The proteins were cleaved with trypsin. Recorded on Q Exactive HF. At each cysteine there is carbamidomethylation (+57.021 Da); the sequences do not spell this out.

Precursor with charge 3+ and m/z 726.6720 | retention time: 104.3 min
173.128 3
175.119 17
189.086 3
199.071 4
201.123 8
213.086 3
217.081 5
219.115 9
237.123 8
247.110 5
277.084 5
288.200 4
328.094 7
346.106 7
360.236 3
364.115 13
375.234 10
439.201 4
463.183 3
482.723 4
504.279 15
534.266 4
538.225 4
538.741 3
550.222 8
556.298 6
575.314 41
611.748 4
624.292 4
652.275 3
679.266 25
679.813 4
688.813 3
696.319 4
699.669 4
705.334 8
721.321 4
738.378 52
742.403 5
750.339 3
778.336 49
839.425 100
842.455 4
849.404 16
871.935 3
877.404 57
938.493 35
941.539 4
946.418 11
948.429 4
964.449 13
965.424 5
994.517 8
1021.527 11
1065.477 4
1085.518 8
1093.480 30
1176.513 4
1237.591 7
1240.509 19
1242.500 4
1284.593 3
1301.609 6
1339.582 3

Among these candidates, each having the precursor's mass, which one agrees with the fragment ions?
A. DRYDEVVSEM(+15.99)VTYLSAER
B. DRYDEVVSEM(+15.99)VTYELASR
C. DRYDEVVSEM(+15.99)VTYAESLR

Answer: C

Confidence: 99%
Identified fragments:
| m/z | ion |
|---|---|
| 173.13 | internal VT-CO |
| 175.12 | y1+ |
| 189.09 | internal SE-CO |
| 199.07 | internal SE-H2O |
| 201.12 | internal VT |
| 217.08 | internal SE |
| 219.12 | internal M(+15.99)V-CO |
| 247.11 | internal M(+15.99)V |
| 277.08 | internal EM(+15.99) |
| 288.20 | y2+ |
| 346.11 | internal SEM(+15.99)-H2O |
| 364.12 | internal SEM(+15.99) |
| 375.23 | y3+ |
| 439.20 | b7++ |
| 463.18 | internal VSEM(+15.99) |
| 482.72 | b8++ |
| 504.28 | y4+ |
| 534.27 | y9-H2O++ |
| 550.22 | b4+ |
| 575.31 | y5+ |
| 611.75 | b10-H2O++ |
| 679.27 | b5+ |
| 705.33 | parent-CH4SO+++ |
| 738.38 | y6+ |
| 750.34 | a6+ |
| 778.34 | b6+ |
| 839.43 | y7+ |
| 849.40 | a7+ |
| 877.40 | b7+ |
| 938.49 | y8+ |
| 946.42 | b8-H2O+ |
| 1021.53 | y9-CH4SO+ |
| 1065.48 | a9+ |
| 1085.52 | y9+ |
| 1093.48 | b9+ |
| 1176.51 | b10-CH4SO+ |
| 1240.51 | b10+ |
| 1301.61 | y11+ |
| 1339.58 | b11+ |